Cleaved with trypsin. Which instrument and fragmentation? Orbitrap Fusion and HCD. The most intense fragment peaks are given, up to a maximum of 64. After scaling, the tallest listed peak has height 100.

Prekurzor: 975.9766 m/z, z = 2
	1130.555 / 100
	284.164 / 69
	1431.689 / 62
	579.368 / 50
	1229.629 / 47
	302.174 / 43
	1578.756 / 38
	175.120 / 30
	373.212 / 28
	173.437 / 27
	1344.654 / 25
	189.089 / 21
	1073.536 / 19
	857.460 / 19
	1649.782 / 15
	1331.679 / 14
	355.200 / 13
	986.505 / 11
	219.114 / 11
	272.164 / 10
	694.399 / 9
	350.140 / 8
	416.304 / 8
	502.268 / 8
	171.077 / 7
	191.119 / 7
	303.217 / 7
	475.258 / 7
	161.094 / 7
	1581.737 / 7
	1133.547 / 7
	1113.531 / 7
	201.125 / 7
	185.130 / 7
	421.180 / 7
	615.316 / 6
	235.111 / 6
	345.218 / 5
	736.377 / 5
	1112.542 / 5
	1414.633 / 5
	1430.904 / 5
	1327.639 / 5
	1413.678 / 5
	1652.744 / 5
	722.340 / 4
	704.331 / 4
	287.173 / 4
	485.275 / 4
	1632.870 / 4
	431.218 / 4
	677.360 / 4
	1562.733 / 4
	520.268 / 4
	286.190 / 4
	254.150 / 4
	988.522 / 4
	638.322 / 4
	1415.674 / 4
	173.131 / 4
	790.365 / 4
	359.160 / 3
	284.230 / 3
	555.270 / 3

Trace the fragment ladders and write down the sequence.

The precursor appears at m/z 975.9766 with charge 2+; its neutral mass is 1949.939 Da.

y ladder (C-terminus first), start = water + proton (19.018):
y1 175.120: +156.102 = R
y2 303.217: +128.097 = K
y3 416.304: +113.087 = L/I
y4 579.368: +163.064 = Y
y5 694.399: +115.031 = D
y6 857.460: +163.061 = Y
y7 986.505: +129.045 = E
y8 1073.536: +87.031 = S
y9 1130.555: +57.019 = G
y10 1229.629: +99.074 = V
y11 1344.654: +115.025 = D
y12 1431.689: +87.035 = S
y13 1578.756: +147.067 = F
y14 1649.782: +71.026 = A
MH+ - last y ion: 301.16 = an unread stretch

For the b series, read from the N-terminus and start from a proton (1.007):
b2 189.089: +188.082 = a mass that would fit G + M, or S + T
b3 302.174: +113.085 = L/I
b4 373.212: +71.038 = A
b? 722.340: +349.128 = a mass that would fit W + Y

These steps get as far as {188.082}LAFSDVGSEYDYLKR, leaving the gaps open. I and L are not distinguished.

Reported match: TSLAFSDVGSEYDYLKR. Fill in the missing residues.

- TS: calculated 188.080, observed 188.082
The peptide's calculated mass is 1949.937 Da.

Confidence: 99%
Explained peaks: 175.120 -> y1 | 303.217 -> y2 | 416.304 -> y3 | 579.368 -> y4 | 694.399 -> y5 | 857.460 -> y6 | 986.505 -> y7 | 1073.536 -> y8 | 1130.555 -> y9 | 1229.629 -> y10 | 615.316 -> y10²⁺ | 1344.654 -> y11 | 1431.689 -> y12 | 1578.756 -> y13 | 1649.782 -> y14 | 189.089 -> b2 | 302.174 -> b3 | 373.212 -> b4 | 722.340 -> b7 | 286.190 -> y2-NH3 | 1112.542 -> y9-H2O | 1113.531 -> y9-NH3 | 1327.639 -> y11-NH3 | 1413.678 -> y12-H2O | 171.077 -> b2-H2O | 284.164 -> b3-H2O | 355.200 -> b4-H2O | 502.268 -> b5-H2O | 704.331 -> b7-H2O | 161.094 -> a2 | 345.218 -> a4 | 173.131 -> SL-CO internal | 185.130 -> LA internal | 191.119 -> AF-CO internal | 201.125 -> SL internal | 219.114 -> AF internal | 235.111 -> FS internal | 272.164 -> SLA internal | 350.140 -> FSD internal | 359.160 -> SDVG internal